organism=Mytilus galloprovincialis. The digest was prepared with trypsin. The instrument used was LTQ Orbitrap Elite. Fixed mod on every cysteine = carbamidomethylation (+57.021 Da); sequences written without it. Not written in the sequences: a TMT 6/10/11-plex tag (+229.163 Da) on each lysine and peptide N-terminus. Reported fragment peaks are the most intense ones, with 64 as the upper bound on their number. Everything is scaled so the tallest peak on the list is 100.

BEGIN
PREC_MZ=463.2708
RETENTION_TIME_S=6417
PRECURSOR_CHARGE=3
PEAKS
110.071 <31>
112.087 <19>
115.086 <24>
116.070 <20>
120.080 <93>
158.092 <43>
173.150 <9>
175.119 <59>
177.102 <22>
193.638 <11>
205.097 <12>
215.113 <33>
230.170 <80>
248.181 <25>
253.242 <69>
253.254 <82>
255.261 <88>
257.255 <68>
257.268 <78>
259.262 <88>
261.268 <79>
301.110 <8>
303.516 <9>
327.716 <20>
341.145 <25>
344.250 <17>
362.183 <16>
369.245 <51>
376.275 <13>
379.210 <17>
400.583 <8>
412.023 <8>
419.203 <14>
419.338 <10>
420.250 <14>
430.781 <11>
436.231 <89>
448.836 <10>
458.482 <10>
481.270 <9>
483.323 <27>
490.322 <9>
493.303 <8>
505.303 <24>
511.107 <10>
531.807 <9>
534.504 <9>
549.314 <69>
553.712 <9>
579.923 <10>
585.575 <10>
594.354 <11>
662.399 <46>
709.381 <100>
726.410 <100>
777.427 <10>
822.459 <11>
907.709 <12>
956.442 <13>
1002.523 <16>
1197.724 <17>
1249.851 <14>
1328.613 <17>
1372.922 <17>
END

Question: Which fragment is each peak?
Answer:
- y1+, 175.119
- y3+, 379.210
- y4+, 436.231
- y5+, 549.314
- y6+, 662.399
- y7+, 777.427
- b1++, 193.638
- b2+, 483.323
- b4+, 726.410
- b5++, 420.250
- b7++, 505.303
- y1-NH3+, 158.092
- y2-NH3+, 215.113
- y3-NH3+, 362.183
- y4-NH3+, 419.203
- b3-NH3+, 594.354
- b4-NH3+, 709.381
- b5-NH3+, 822.459
- internal-GF-CO, 177.102
- internal-GF, 205.097
- internal-PQD, 341.145
- immonium R-NH3, 112.087
- immonium F, 120.080
- cleaved tag, 230.170

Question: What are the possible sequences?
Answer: {"RPQDILGFGR": "99%"}